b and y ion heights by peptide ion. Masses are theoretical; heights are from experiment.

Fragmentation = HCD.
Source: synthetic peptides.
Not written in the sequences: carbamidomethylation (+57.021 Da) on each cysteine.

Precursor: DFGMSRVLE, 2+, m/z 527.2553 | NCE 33
148.060=15%(y_1) 261.145=7%(y_2)
263.103=20%(b_2) 320.124=21%(b_3)
347.652=2%(b_6(2+)) 360.213=1%(y_3)
367.697=1%(y_6(2+)) 397.187=1%(b_7(2+))
451.165=1%(b_4) 453.729=1%(b_8(2+))
469.742=1%(y_8(2+)) 516.314=3%(y_4)
538.197=1%(b_5) 603.346=29%(y_5)
694.298=7%(b_6) 734.387=14%(y_6)
791.408=100%(y_7) 793.366=7%(b_7)
906.450=4%(b_8) 938.476=1%(y_8)

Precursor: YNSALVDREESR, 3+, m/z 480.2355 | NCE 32
175.119=5%(y_1) 262.151=26%(y_2)
278.114=12%(b_2) 338.672=20%(y_5(2+))
365.146=2%(b_3) 396.186=5%(y_6(2+))
445.720=18%(y_7(2+)) 502.262=38%(y_8(2+))
520.236=2%(y_4) 537.781=23%(y_9(2+))
581.297=100%(y_10(2+)) 638.318=68%(y_11(2+))
676.337=1%(y_5)

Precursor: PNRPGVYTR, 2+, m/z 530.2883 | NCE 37
175.119=38%(y_1) 212.103=15%(b_2)
276.167=3%(y_2) 311.177=3%(b_6(2+))
346.690=3%(y_6(2+)) 368.204=31%(b_3)
392.709=4%(b_7(2+)) 424.741=7%(y_7(2+))
439.230=5%(y_3) 443.233=2%(b_8(2+))
481.762=9%(y_8(2+)) 522.278=19%(b_5)
538.298=2%(y_4) 595.320=8%(y_5)
621.347=14%(b_6) 692.373=100%(y_6)
784.410=12%(b_7) 885.458=7%(b_8)

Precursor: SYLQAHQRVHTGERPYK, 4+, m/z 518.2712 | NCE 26
147.113=5%(y_1) 251.103=10%(b_2)
425.725=3%(y_7(2+)) 441.230=1%(b_11(3+))
503.267=2%(y_12(3+)) 526.946=9%(y_13(3+))
569.633=21%(y_14(3+)) 607.327=100%(y_15(3+))
610.818=2%(b_10(2+)) 661.682=8%(y_16(3+))
789.916=5%(y_13(2+)) 850.442=1%(y_7)

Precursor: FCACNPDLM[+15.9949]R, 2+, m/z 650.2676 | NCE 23
175.119=5%(y_1) 308.106=60%(b_2)
322.154=6%(y_2) 379.143=22%(b_3)
435.238=8%(y_3) 461.199=2%(y_7(2+))
496.718=4%(y_8(2+)) 539.174=11%(b_4)
550.265=4%(y_4) 576.733=33%(y_9(2+))
647.318=71%(y_5) 653.217=17%(b_5)
761.361=33%(y_6) 865.297=3%(b_7)
921.392=44%(y_7) 978.381=2%(b_8)
992.429=100%(y_8) 1152.459=1%(y_9)

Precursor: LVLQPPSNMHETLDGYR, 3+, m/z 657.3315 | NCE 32
175.119=3%(y_1) 213.160=20%(b_2)
326.244=4%(b_3) 338.182=1%(y_2)
395.204=14%(y_3) 454.302=1%(b_4)
495.736=2%(y_8(2+)) 510.231=2%(y_4)
561.256=1%(y_9(2+)) 618.277=1%(y_10(2+))
623.315=2%(y_5) 661.793=4%(y_11(2+))
710.320=21%(y_12(2+)) 724.362=5%(y_6)
758.846=100%(y_13(2+)) 853.405=4%(y_7)
879.417=1%(y_15(2+)) 990.464=5%(y_8)
1121.504=2%(y_9) 1235.547=1%(y_10)
1322.579=2%(y_11) 1419.632=4%(y_12)
1516.685=2%(y_13)

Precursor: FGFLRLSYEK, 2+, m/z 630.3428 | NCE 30
147.113=61%(y_1) 205.097=11%(b_2)
276.155=21%(y_2) 352.166=10%(b_3)
411.237=1%(b_7(2+)) 439.219=11%(y_3)
454.764=2%(y_7(2+)) 526.251=11%(y_4)
528.298=17%(y_8(2+)) 556.809=27%(y_9(2+))
621.351=42%(b_5) 639.335=8%(y_5)
734.435=8%(b_6) 795.436=9%(y_6)
821.467=25%(b_7) 908.520=13%(y_7)
984.530=50%(b_8) 1055.588=11%(y_8)
1112.610=20%(y_9) 1113.573=100%(b_9)

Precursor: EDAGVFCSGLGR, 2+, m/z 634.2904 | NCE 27
175.119=1%(y_1) 232.140=6%(y_2)
245.077=10%(b_2) 316.114=3%(b_3)
325.158=1%(y_6(2+)) 345.224=2%(y_3)
373.135=11%(b_4) 398.692=7%(y_7(2+))
402.246=7%(y_4) 448.226=1%(y_8(2+))
472.204=8%(b_5) 476.737=1%(y_9(2+))
489.278=15%(y_5) 512.256=3%(y_10(2+))
619.272=2%(b_6) 649.309=35%(y_6)
796.377=100%(y_7) 895.445=9%(y_8)
952.467=19%(y_9) 1023.504=9%(y_10)
1138.531=1%(y_11)